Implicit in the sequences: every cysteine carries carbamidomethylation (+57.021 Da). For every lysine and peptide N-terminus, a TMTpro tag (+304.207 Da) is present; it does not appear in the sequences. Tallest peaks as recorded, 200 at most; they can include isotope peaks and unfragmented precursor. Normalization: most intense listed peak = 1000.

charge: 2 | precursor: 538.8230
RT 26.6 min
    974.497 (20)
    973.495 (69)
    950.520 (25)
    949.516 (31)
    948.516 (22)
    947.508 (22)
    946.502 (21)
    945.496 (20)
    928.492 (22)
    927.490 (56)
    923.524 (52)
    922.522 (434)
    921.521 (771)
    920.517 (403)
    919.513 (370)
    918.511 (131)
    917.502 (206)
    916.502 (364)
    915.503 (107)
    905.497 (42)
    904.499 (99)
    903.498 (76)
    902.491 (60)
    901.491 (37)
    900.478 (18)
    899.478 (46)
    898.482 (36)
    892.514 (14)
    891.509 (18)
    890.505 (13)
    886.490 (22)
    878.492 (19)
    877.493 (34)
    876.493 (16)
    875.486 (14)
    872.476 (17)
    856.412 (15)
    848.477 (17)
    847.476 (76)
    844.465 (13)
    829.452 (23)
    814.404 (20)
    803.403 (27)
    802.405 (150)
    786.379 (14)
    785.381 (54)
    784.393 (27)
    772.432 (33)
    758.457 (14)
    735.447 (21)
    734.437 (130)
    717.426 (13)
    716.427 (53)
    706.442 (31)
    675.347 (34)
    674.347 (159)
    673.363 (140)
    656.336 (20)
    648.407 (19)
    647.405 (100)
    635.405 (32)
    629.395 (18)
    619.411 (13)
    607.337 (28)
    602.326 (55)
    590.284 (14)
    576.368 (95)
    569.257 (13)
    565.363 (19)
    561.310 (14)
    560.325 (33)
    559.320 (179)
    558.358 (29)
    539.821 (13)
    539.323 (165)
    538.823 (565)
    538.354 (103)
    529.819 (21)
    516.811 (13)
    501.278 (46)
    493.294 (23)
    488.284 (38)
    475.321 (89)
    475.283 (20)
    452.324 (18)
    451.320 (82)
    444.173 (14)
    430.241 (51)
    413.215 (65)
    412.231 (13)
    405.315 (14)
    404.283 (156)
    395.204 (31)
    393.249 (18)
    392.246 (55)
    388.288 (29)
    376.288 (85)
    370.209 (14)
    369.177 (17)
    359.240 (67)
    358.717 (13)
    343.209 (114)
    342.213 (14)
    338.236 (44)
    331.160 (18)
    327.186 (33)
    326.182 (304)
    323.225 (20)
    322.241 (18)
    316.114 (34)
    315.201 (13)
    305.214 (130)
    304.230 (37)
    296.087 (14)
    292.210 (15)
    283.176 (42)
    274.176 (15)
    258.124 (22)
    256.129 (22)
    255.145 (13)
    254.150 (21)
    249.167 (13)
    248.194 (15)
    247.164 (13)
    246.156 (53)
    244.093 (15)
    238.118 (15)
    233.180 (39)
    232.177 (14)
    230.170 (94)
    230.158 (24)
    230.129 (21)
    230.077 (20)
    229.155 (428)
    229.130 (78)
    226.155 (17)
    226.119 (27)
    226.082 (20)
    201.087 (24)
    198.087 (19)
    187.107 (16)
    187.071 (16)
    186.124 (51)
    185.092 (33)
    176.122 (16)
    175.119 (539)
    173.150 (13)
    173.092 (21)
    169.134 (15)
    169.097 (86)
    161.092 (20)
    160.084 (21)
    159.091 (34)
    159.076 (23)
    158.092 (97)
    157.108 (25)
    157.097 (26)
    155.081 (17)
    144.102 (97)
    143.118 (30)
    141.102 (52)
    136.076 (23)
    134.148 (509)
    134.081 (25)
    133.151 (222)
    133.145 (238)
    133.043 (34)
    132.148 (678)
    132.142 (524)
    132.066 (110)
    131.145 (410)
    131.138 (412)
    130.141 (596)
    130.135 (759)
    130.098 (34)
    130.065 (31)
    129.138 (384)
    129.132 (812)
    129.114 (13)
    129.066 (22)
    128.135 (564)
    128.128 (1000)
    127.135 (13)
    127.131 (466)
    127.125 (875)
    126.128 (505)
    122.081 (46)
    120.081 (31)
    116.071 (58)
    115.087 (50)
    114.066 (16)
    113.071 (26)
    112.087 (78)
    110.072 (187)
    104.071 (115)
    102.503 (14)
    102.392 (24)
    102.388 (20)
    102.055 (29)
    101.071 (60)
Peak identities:
175.12  y1
246.16  y2
343.21  y3
430.24  y4
501.28  y5
602.33  y6
673.36  y7
404.28  b1
475.32  b2
576.37  b3
647.41  b4
734.44  b5
157.11  y1-H2O
158.09  y1-NH3
229.13  y2-NH3
326.18  y3-NH3
412.23  y4-H2O
413.22  y4-NH3
656.34  y7-NH3
558.36  b3-H2O
629.40  b4-H2O
716.43  b5-H2O
376.29  a1
619.41  a4
706.44  a5
529.82  prec-H2O++
538.82  prec++
238.12  int ASP-H2O
256.13  int ASP
331.16  int ATAS
112.09  imm(R-NH3)
129.11  imm(R)
305.21  whole tag
126.13  tag reporter
127.13  tag reporter
127.13  tag reporter
127.14  tag reporter
128.13  tag reporter
128.14  tag reporter
129.13  tag reporter
129.14  tag reporter
130.14  tag reporter
130.14  tag reporter
131.14  tag reporter
131.15  tag reporter
132.14  tag reporter
132.15  tag reporter
133.15  tag reporter
133.15  tag reporter
134.15  tag reporter
176.12  y1 13C
327.19  y3-NH3 13C
539.32  prec++ 13C
539.82  prec++ 13C2
648.41  b4 13C
717.43  b5-H2O 13C
735.45  b5 13C
Ranking: {"VATASPAR": "confident"}
Molecular formula: C40[13C]7H82N12[15N]2O14; Monoisotopic mass: 1075.6310 Da; Precursor mass error: +0.4 ppm; Bond coverage: 7 of 7; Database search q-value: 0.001; Source protein: Omega-amidase NIT2 (NIT2, Q9NQR4); Location: 203-210; Protein's organism: Homo sapiens; Observed mass: 1075.631 Da; Cleavage: one end was not made by the enzyme

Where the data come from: Sampled organism(s): Homo sapiens. Experimental condition: strain: PC3; fraction: 7. Cleavage enzyme: trypsin. Setup: Q Exactive, HCD.